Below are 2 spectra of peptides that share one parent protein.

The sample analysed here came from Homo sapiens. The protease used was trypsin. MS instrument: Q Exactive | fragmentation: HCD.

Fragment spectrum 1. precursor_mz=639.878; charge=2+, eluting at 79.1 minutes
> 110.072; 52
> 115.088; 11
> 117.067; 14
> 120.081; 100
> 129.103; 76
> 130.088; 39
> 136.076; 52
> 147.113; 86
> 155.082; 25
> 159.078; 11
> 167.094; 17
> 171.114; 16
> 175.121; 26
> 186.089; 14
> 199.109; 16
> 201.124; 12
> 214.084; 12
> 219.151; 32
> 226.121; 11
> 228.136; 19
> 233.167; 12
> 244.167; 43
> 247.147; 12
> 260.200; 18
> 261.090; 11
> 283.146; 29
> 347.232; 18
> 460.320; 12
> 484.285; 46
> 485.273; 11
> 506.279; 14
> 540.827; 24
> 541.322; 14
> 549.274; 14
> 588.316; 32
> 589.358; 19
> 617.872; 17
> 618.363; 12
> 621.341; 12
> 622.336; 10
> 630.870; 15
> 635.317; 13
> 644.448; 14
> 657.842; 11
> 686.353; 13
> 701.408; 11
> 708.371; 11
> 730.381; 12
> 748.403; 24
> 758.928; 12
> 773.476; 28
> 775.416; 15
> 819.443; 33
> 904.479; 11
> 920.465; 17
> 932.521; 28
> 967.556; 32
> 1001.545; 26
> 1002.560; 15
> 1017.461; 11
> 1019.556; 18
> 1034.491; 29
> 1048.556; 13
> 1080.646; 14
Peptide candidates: {"TPLH[Carbamidomethyl]EIALSIK": 0.90}
Matched peaks: y1 = 147.11, y2 = 260.20, y3 = 347.23, y4 = 460.32, y6 = 644.45, y7 = 773.48, y8 = 967.56, y8^2 = 484.29, y9 = 1080.65, y9^2 = 540.83, y10^2 = 589.36, b2 = 199.11, b4 = 506.28, b5 = 635.32, b6 = 748.40, b7 = 819.44, b8 = 932.52, b9 = 1019.56, y1-H2O = 129.10, y1-NH3 = 130.09, b6-H2O = 730.38, b9-H2O = 1001.55, a2 = 171.11, parent-H2O^2 = 630.87, internal-LS = 201.12, H immonium = 110.07

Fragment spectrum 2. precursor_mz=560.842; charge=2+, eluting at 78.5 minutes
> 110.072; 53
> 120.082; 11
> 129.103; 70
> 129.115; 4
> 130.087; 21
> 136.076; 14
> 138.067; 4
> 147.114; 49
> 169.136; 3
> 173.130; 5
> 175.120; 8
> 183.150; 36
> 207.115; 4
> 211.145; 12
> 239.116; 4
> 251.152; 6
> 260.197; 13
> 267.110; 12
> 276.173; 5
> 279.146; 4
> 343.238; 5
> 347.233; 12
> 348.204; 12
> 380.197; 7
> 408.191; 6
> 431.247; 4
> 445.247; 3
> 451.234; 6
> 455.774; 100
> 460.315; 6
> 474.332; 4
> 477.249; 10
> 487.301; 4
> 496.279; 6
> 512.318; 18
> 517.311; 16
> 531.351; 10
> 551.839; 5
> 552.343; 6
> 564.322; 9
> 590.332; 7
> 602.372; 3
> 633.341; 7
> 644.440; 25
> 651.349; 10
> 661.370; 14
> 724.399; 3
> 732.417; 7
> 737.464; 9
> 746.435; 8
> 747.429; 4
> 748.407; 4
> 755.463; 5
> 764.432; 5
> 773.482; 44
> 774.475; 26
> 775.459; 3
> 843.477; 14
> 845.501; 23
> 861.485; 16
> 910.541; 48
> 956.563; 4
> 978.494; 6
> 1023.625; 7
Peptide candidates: {"PLHEIALSIK": 0.99}
Matched peaks: y1 = 147.11, y2 = 260.20, y3 = 347.23, y4 = 460.32, y5 = 531.35, y6 = 644.44, y7 = 773.48, y8 = 910.54, y8^2 = 455.77, y9 = 1023.63, y9^2 = 512.32, b2 = 211.15, b3 = 348.20, b4 = 477.25, b5 = 590.33, b6 = 661.37, b8 = 861.49, b8^2 = 431.25, y1-H2O = 129.10, y1-NH3 = 130.09, y7-H2O = 755.46, b8-H2O = 843.48, b9-H2O = 956.56, a2 = 183.15, parent-H2O^2 = 551.84, internal-HE-CO = 239.12, internal-LH = 251.15, internal-HE = 267.11, internal-LHE = 380.20, internal-HEIA = 451.23, H immonium = 110.07, parent-H2O^2+i = 552.34

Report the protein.
ATP-dependent RNA helicase A (DHX9, Q08211).

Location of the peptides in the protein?
TPLHEIALSIK (796-806), PLHEIALSIK (797-806).

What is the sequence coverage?
11 of 1270 amino acid residues (1%).